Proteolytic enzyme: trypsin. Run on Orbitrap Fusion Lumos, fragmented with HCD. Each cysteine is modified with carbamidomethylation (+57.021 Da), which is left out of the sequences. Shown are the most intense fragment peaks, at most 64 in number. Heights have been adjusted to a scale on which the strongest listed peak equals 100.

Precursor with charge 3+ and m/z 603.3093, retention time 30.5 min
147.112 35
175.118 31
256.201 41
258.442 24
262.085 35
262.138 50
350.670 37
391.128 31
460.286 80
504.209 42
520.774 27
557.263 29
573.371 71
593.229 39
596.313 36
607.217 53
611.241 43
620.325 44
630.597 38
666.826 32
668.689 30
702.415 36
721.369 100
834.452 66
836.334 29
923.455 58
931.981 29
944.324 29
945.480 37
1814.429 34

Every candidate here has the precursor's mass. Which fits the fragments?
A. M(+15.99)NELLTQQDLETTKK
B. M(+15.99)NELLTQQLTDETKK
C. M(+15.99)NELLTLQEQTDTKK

B, sequence M(+15.99)NELLTQQLTDETKK.

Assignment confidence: very high
Explained peaks: y6+ at 721.369, y7+ at 834.452, y5+ at 620.325, b4+ at 504.209, y8-NH3+ at 945.480, y10++ at 596.313, y1+ at 147.112, b2+ at 262.085, b3+ at 391.128